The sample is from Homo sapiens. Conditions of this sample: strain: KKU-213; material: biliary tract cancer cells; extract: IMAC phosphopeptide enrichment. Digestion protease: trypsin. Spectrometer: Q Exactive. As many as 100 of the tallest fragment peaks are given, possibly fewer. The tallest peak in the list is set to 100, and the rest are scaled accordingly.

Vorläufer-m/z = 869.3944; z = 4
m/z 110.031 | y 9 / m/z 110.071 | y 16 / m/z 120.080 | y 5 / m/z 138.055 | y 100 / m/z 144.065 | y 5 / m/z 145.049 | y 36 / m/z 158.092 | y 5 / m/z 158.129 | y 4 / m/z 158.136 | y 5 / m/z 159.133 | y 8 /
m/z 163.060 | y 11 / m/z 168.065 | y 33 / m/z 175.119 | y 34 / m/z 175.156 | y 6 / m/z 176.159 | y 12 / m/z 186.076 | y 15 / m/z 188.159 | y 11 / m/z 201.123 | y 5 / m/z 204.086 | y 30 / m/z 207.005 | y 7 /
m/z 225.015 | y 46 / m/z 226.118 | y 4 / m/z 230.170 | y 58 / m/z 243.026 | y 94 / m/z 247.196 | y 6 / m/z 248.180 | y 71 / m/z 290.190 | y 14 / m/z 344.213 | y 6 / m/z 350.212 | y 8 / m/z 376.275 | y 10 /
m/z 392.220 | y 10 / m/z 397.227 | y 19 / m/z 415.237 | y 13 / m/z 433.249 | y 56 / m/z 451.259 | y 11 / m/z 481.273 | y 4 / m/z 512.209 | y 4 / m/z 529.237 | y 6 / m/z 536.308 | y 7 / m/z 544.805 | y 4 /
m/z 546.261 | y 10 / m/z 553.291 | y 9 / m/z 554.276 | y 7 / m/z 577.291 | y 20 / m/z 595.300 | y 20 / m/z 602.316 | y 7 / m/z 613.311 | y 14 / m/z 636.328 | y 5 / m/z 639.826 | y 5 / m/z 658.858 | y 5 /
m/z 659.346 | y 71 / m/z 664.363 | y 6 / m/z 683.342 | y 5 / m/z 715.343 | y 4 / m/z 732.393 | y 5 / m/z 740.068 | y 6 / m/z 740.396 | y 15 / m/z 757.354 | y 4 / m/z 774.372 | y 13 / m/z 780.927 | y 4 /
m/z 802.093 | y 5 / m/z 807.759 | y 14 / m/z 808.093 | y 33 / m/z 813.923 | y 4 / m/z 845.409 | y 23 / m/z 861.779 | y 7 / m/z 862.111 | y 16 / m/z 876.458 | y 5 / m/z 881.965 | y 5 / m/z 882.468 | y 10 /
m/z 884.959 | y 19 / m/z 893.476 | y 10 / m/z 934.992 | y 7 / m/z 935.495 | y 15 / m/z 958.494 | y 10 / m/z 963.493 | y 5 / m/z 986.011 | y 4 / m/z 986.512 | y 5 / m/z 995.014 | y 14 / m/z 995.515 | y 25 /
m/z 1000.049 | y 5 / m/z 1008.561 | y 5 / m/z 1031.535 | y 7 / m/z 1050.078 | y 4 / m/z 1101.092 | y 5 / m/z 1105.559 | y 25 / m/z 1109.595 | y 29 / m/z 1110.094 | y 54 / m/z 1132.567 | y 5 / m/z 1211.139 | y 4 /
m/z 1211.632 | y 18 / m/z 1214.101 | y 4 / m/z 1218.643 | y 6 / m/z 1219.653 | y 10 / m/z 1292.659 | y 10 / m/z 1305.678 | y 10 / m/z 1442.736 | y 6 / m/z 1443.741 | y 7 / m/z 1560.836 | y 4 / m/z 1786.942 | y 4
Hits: {"(tmt)-NHSIFLADINQER, glycosylated (about 1687 Da of glycan, composition uncertain), taking the precursor as the M+2 isotope peak": 0.90}
Precursor neutral mass: 3473.548 Da
Assignments: ox HexNAc fragment at 138.055, y5+ at 659.346, cleaved tag at 230.170, y1+ at 175.119, ox HexNAc-2H2O at 168.065, ox HexNAc at 204.086, b8-H2O+ at 1109.595, Y1++ isotope at 995.515, y9+ at 1105.559, y7+ at 845.409, immonium H at 110.071, ox HexNAc-H2O at 186.076, Y1++ at 995.014, y6+ at 774.372, Y0++ at 893.476, y8+ at 958.494, y11+ at 1305.678, y4+ at 546.261, y12+ isotope at 1443.741, b1+ at 344.213, y12+ at 1442.736, y10+ at 1218.643, b4-NH3+ at 664.363, y4-NH3+ at 529.237, ox HexNAc fragment at 144.065, immonium F at 120.080, y1-NH3+ at 158.092, b2+ at 481.273